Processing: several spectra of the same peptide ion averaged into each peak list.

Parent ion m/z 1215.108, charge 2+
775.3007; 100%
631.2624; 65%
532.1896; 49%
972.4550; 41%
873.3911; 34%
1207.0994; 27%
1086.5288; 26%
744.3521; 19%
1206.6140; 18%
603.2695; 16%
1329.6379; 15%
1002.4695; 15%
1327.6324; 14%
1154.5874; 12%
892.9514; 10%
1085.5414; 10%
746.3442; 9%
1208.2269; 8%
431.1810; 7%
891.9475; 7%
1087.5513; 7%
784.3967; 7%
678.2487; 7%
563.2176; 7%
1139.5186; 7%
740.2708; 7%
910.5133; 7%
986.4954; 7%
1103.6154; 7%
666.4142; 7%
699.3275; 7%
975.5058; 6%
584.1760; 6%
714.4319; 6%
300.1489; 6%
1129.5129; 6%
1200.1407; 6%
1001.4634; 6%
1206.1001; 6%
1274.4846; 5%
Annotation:
mz,ion
563.2176,y5
678.2487,y6 +D
775.3007,y7 +P
1001.4634,y9 +LI
1129.5129,y10 +Q
1327.6324,y12 +PT
431.1810,y4-NH3
532.1896,b5-NH3
631.2624,b6-NH3
744.3521,b7-NH3
873.3911,b8-NH3
972.4550,b9-NH3
1085.5414,b10-NH3
1206.1001,parent-H2O++
Putative peptide: QYADAVIEVLPTQLIPDDN[Deamidated]EGK (prob. 90%)
Modifications: deamidation on N19
Calculated monoisotopic mass: 2428.2010 Da
Intensity explained: 59%
Bonds covered: 6 of 21
Stretches of unproven order: Q1-L10, P11-T12, D18-K22

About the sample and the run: Sample species: Zea mays. Dissociation method: CID.